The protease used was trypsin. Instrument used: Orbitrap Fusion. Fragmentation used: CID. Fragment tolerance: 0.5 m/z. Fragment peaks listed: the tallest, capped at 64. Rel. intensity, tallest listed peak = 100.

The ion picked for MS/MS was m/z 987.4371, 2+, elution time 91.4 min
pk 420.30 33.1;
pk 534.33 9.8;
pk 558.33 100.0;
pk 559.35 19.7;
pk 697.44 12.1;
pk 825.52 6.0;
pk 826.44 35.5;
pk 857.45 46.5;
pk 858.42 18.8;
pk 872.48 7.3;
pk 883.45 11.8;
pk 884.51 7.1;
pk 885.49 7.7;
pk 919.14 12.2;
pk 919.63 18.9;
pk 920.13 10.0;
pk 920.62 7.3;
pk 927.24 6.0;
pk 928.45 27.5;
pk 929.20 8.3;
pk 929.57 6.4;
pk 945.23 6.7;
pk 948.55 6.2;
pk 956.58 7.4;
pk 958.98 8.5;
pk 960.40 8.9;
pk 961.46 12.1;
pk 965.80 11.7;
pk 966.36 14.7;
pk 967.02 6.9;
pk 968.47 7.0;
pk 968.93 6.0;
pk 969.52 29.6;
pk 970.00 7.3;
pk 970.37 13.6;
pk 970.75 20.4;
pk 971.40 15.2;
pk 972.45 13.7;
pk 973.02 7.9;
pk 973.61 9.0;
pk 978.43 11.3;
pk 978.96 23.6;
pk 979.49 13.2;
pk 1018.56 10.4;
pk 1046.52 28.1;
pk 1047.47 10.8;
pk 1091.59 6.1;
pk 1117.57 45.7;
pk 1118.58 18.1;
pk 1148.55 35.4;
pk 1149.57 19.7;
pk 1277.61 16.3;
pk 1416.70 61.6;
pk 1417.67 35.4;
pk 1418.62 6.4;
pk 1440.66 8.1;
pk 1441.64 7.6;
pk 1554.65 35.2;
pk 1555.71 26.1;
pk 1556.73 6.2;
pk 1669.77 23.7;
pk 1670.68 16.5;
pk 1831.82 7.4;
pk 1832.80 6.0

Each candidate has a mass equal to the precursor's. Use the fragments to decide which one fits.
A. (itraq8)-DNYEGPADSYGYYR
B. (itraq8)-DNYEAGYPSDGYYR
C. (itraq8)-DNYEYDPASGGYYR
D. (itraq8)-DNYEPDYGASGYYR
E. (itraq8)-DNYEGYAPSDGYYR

E, peptide (itraq8)-DNYEGYAPSDGYYR. Match counts for b and y ions: 12 for A, 12 for B, 10 for C, 10 for D and 16 for E.

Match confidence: almost certain
Annotation:
558.33	y4
1416.70	b10
857.45	y7
1117.57	b7
826.44	b4
1148.55	y10
1417.67	b10 M+1
1554.65	y13
420.30	b1
1046.52	b6
928.45	y8
1555.71	y13 M+1
559.35	y4 M+1
1149.57	y10 M+1
858.42	y7 M+1
1118.58	b7 M+1
1277.61	y11
697.44	b3
883.45	b5
978.43	parent-18^2
1047.47	b6 M+1
1018.56	a6
534.33	b2
1440.66	y12
1441.64	y12 M+1
884.51	b5 M+1
1091.59	y9